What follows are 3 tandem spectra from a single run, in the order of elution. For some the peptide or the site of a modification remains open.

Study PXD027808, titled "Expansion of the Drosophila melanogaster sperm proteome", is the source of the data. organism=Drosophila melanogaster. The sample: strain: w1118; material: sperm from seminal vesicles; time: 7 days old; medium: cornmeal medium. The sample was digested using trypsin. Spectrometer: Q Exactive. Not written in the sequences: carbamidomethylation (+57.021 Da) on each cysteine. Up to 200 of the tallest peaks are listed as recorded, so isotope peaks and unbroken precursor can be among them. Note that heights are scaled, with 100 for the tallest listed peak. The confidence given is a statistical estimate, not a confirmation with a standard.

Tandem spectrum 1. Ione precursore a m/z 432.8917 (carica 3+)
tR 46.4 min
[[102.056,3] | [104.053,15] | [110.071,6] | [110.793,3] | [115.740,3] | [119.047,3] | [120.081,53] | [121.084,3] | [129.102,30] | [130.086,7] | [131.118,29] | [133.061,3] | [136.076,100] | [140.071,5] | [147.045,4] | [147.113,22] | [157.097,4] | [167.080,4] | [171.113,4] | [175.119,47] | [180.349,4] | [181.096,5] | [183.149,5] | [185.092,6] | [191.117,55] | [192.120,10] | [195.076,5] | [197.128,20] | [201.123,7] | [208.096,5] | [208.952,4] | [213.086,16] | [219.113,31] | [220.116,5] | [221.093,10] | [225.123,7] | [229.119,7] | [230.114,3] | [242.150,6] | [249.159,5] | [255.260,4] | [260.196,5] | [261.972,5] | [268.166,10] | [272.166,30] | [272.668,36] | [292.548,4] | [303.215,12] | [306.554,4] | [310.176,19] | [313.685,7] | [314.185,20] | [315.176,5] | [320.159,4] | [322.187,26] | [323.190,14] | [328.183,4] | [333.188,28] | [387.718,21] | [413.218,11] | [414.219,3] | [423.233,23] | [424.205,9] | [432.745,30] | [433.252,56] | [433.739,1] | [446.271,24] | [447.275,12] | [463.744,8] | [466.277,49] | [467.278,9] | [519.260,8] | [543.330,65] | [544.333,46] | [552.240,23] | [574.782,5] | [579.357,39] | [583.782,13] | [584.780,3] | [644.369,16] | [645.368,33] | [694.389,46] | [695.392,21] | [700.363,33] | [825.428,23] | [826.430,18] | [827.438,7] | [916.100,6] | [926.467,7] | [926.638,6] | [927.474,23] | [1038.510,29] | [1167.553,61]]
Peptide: LQETMDIYKR
Confidence: 99%
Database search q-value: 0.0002
Ion assignments:
136.076 → Y immonium
466.277 → y3+
175.119 → y1+
694.389 → y5+
579.357 → y4+
825.428 → y6+
695.392 → y5+ 13C
826.430 → y6+ 13C
104.053 → M immonium
583.782 → y9-NH3++
303.215 → y2+
413.218 → y6++
467.278 → y3+ 13C
463.744 → y7++
519.260 → y8-H2O++
926.467 → y7+
225.123 → b2-NH3+
827.438 → y6+ 13C2
242.150 → b2+
102.056 → E immonium
Probable co-eluting peptide: AFTPITGR (2+, m/z 431.74): b2+ 219.113, b3+ 320.159, y3+ 333.188, y4+ 446.271, y6+ 644.369

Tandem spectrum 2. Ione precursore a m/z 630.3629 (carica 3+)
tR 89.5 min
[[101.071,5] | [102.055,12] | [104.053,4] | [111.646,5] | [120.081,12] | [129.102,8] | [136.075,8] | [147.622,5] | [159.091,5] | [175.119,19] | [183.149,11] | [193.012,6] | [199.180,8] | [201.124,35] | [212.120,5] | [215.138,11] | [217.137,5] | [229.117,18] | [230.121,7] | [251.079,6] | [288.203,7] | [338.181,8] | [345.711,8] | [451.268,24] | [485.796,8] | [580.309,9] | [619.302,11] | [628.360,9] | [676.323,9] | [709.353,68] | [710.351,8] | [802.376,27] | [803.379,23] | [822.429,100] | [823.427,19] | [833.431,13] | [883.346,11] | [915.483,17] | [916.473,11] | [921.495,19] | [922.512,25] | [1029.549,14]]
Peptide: KKLEELQVVIEELYR
Confidence: 99%
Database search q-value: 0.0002
Ion assignments:
822.429 → y6+
709.353 → y5+
451.268 → y3+
823.427 → y6+ 13C
921.495 → y7+
175.119 → y1+
102.055 → E immonium
628.360 → b5+
580.309 → y4+
136.075 → Y immonium
710.351 → y5+ 13C
338.181 → y2+
129.102 → b2++
101.071 → Q immonium

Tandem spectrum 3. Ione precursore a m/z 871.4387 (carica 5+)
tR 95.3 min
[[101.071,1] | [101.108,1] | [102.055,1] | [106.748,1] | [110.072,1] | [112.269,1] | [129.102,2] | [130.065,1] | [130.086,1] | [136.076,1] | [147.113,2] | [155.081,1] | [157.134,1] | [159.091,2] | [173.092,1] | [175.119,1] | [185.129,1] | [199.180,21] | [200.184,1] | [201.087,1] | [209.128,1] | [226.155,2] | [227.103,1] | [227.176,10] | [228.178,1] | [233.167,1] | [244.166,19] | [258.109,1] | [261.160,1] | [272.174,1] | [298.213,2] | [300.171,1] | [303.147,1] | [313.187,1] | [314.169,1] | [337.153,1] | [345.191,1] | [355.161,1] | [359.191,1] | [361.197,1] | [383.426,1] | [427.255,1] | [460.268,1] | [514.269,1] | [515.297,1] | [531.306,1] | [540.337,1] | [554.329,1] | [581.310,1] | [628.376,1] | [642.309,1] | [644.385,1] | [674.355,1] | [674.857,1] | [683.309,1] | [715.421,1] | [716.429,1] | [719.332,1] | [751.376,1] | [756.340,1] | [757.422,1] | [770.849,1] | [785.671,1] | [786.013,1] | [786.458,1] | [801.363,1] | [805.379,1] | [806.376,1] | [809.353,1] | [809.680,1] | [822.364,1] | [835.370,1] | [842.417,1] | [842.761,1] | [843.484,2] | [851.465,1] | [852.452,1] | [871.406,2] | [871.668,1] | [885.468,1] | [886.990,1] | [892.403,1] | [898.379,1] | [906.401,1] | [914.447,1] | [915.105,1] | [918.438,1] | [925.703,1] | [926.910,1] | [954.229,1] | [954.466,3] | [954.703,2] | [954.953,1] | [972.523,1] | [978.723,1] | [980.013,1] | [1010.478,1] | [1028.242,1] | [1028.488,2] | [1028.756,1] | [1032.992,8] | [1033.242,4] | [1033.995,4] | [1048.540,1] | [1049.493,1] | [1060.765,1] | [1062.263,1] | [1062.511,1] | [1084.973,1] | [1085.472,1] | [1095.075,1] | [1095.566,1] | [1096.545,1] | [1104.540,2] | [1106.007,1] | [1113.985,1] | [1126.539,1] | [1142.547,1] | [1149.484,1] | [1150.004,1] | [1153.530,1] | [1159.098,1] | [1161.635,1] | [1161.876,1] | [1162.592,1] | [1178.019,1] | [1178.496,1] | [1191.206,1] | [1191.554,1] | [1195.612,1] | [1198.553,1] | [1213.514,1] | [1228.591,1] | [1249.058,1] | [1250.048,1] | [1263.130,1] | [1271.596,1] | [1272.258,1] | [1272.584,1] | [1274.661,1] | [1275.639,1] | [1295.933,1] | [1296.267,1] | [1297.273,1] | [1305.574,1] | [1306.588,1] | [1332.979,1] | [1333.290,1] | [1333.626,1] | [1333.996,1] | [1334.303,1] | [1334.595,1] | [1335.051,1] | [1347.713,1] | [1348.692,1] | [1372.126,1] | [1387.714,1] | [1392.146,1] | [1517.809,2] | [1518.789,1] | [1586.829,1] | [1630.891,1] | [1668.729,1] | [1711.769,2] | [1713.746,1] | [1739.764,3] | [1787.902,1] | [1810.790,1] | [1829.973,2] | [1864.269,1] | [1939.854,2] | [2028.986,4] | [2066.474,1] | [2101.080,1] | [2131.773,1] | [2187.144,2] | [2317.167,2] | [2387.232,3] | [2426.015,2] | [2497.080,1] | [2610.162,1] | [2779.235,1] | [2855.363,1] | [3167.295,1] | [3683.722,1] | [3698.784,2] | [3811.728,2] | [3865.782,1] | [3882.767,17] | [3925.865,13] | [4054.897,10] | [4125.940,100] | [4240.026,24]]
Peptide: ILAELDTDRIEVENCGHAESAAEGAALGIWLYQELRDPK
Confidence: 45%
Next best: ILAELDTDRIEVENCGHAESAAEGAALGIWIYQELRDPK - 45%
Ion assignments for the leading candidate:
4240.026 → y38+
199.180 → a2+
244.166 → y2+
227.176 → b2+
2317.167 → y21+
226.155 → y2-H2O+
1829.973 → y16+
3698.784 → y33+
298.213 → b3+
129.102 → y1-H2O+
1517.809 → y12+
159.091 → W immonium
147.113 → y1+
1048.540 → y8+
110.072 → H immonium
1159.098 → y21++
1347.713 → y10+
314.169 → internal-LAE
2101.080 → y19+
1161.635 → y9+
427.255 → b4+
885.468 → y7+
313.187 → internal-GAAL
136.076 → Y immonium
1630.891 → y13+
1010.478 → b18-NH3++
101.071 → Q immonium
851.465 → y14++
628.376 → y5+
258.109 → internal-AEG
130.086 → y1-NH3+
980.013 → y17++
757.422 → y6+
674.355 → y10++
102.055 → E immonium
515.297 → y4+
842.417 → y23+++
1263.130 → y23++
886.990 → y15++
1153.530 → b21-H2O++
359.191 → y3+
101.108 → K immonium
514.269 → b9++
581.310 → y9++
540.337 → b5+
228.178 → b2+ 13C
200.184 → a2+ 13C